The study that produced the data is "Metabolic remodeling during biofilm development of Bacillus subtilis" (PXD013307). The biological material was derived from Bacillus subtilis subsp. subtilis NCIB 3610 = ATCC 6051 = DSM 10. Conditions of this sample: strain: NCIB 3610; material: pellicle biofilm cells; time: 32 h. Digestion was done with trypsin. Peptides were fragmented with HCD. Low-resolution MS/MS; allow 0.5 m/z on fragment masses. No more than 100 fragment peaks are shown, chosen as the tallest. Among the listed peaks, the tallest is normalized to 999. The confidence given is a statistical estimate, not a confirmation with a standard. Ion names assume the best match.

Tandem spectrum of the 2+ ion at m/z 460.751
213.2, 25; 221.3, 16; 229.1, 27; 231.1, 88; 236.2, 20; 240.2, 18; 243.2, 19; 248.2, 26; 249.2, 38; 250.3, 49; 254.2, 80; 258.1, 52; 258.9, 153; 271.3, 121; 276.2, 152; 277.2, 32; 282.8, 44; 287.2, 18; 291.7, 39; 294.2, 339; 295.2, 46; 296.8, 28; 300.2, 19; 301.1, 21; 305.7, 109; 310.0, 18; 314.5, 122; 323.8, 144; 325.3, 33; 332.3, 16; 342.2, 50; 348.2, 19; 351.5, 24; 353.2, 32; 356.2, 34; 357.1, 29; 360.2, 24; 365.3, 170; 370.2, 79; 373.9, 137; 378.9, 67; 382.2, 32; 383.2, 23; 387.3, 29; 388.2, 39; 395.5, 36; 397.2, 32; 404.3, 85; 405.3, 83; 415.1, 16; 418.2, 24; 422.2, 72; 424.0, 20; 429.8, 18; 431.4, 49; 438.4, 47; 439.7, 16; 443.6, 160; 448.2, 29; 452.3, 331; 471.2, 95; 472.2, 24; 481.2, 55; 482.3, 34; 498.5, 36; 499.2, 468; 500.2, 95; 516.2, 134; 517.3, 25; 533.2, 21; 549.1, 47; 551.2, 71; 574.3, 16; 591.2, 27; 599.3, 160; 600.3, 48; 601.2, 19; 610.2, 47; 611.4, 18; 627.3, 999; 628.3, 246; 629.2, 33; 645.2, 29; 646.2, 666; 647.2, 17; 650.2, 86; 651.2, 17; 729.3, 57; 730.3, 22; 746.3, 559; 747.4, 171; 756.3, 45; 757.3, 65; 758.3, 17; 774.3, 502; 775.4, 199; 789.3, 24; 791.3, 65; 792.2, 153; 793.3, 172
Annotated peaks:
- y2, 294.2
- y3, 422.2
- y4, 551.2
- y5, 650.2
- b3, 271.3
- b4, 370.2
- b5, 499.2
- b6, 627.3
- b7, 774.3
- b3-NH3, 254.2
- b4-NH3, 353.2
- b5-H2O, 481.2
- b6-NH3, 610.2
- b7-H2O, 756.3
- y2-H2O or y4²⁺, 276.2
- b5+i, 500.2
- b6-NH3+i, 611.4
- b6+i, 628.3
- y5+i, 651.2
- b7+i, 775.4
Interpretation: GGRVEQFK 0.98
PTMs: none | Elemental formula: C40H65N13O12 | Calculated monoisotopic mass: 919.4876 Da | Intensity explained: 40% | Bonds covered: 5 of 7 | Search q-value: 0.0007 | Neutral mass: 919.487 Da